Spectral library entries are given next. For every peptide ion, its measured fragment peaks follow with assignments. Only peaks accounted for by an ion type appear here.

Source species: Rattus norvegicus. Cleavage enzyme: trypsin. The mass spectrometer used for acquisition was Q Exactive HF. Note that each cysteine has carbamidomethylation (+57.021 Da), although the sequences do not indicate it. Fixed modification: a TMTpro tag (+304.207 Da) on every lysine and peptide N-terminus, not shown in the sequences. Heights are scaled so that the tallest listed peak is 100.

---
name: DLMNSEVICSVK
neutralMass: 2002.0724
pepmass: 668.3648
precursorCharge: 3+
mzs: [1206.637,1093.552,1076.528,1065.557,1009.603,994.483,977.461,976.472,966.488,910.535,865.440,847.430,837.444,797.451,778.409,664.366,637.420,619.410,550.388,533.325,451.320,420.241,305.214,274.122,248.070,217.082,202.082,199.071,184.072]
intensities: [8,52,3,6,3,100,14,10,10,18,34,49,5,57,48,54,47,3,32,31,74,10,9,4,4,6,3,7,8]
assignment: ["b_8","b_7","b_7-NH3","a_7","y_6","b_6","b_6-NH3","b_6-H2O","a_6","y_5","b_5","b_5-H2O","a_5","y_4","b_4","b_3","y_3","y_3-H2O","y_2","b_2","y_1","b_1","cleaved tag","int. IC","int. CS","int. SE","int. NS","int. SE-H2O","int. NS-H2O"]
P(correct): 0.99

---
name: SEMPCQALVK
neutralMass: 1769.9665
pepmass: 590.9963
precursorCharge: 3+
mzs: [1108.508,1037.471,909.412,881.418,749.382,734.509,663.472,652.329,634.318,624.335,550.388,521.289,493.294,457.187,451.320,392.246,386.149,305.214,289.097,258.091,230.096]
intensities: [13,5,13,3,4,10,16,100,3,11,37,29,3,4,43,3,16,4,3,9,7]
assignment: ["b_7","b_6","b_5","a_5","b_4","y_4","y_3","b_3","b_3-H2O","a_3","y_2","b_2","a_2","int. PCQA","y_1","b_1","int. PCQ","cleaved tag","int. CQ","int. PC","int. PC-CO"]
P(correct): 0.99

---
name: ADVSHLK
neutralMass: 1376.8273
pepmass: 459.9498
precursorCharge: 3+
mzs: [1377.833,814.438,796.427,788.495,786.443,701.463,677.379,659.368,649.384,590.347,564.404,562.352,491.278,451.320,376.251,305.214,251.150,225.098,223.155,197.103,110.071]
intensities: [6,12,7,9,10,16,56,23,6,24,42,4,38,48,5,7,4,5,4,4,100]
assignment: ["p","b_5","b_5-H2O","y_4","a_5","y_3","b_4","b_4-H2O","a_4","b_3","y_2","a_3","b_2","y_1","b_1","cleaved tag","int. HL","int. SH","int. HL-CO","int. SH-CO","imm. H"]
P(correct): 0.99

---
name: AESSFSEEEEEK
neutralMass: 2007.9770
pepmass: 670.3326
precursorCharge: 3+
mzs: [1171.544,1042.501,1024.490,967.491,913.459,895.448,838.448,826.427,820.438,808.416,798.432,709.405,691.395,679.358,661.348,592.326,580.362,574.315,562.352,505.294,451.320,376.252,346.124,305.214,259.092,241.082,231.098,217.082,199.071,189.087,120.081]
intensities: [15,33,18,11,42,54,29,57,12,25,20,52,14,82,53,26,68,9,24,22,100,14,8,15,30,36,10,19,11,8,80]
assignment: ["b_8","b_7","b_7-H2O","y_5","b_6","b_6-H2O","y_4","b_5","y_4-H2O","b_5-H2O","a_5","y_3","y_3-H2O","b_4","b_4-H2O","b_3","y_2","b_3-H2O","y_2-H2O","b_2","y_1","b_1","int. SEE","cleaved tag","int. EE","int. EE-H2O","int. EE-CO","int. ES","int. ES-H2O","int. ES-CO","imm. F"]
P(correct): 0.99

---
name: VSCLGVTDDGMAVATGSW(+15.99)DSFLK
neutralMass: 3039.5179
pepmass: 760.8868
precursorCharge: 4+
mzs: [1510.721,1492.710,1439.683,1431.745,1421.672,1413.732,1360.709,1308.643,1290.631,1259.660,1251.621,1233.610,1097.596,1021.566,920.519,913.531,892.524,821.451,798.505,764.430,736.435,711.473,651.346,633.335,623.351,564.404,491.315,451.320,404.283,389.130,332.109,305.215,288.083,120.081]
intensities: [7,7,6,8,4,5,7,37,15,9,6,4,42,26,62,15,9,100,25,36,5,20,43,9,4,57,6,74,14,10,7,4,5,19]
assignment: ["b_12","b_12-H2O","b_11","y_10","b_11-H2O","y_10-H2O","y_9","b_10","b_10-H2O","y_8","b_9","b_9-H2O","y_6-H2O","b_7","b_6","y_5","a_6","b_5","y_4","b_4","a_4","y_3","b_3","b_3-H2O","a_3","y_2","b_2","y_1","b_1","int. TDDG","int. TDD","cleaved tag","int. DDG","imm. F"]
P(correct): 0.95